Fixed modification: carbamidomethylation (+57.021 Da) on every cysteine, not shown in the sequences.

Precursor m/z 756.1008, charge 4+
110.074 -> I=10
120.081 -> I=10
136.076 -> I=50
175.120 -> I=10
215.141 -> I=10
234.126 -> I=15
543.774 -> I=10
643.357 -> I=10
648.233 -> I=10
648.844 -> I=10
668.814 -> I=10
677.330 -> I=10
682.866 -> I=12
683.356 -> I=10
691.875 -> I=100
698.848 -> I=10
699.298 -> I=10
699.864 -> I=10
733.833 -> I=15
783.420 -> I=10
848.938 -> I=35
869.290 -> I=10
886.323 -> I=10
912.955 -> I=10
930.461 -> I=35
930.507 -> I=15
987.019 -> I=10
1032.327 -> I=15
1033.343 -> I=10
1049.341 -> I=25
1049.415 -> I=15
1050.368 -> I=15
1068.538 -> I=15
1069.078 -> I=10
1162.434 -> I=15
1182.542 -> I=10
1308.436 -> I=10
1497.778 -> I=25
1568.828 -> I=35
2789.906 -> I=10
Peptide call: NFSDCDFYIYQADPNVNDRGEVVKR, 90%
PTMs: only the fixed ones; Molecular formula: C131H193N37O44S; Calculated mass: 3020.3723 Da; Precursor error: +0.6 ppm; Bond coverage: 9 of 24; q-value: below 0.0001; Residues whose order the peaks leave open: N1-F7, N15-K24
Ions assigned: 120.081 [Imm-F] | 136.076 [Imm-Y] | 175.120 [y1] | 234.126 [a2] | 643.357 [y11²⁺] | 682.866 [y12-H2O²⁺] | 683.356 [y12-NH3²⁺] | 691.875 [y12²⁺] | 848.938 [y15²⁺] | 869.290 [b7-NH3] | 930.461 [y16²⁺] | 987.019 [y17²⁺] | 1032.327 [b8-NH3] | 1068.538 [y18²⁺] | 1162.434 [b9] | 1497.778 [y13] | 1568.828 [y14]

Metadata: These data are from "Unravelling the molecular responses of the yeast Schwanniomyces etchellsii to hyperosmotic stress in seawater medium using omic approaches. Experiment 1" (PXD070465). Conditions of this sample: organism: Schwanniomyces etchellsii; strain: CECT 11406; material: yeast cells. The enzyme used for digestion was trypsin. The experiment used TripleTOF 6600+ as its mass spectrometer.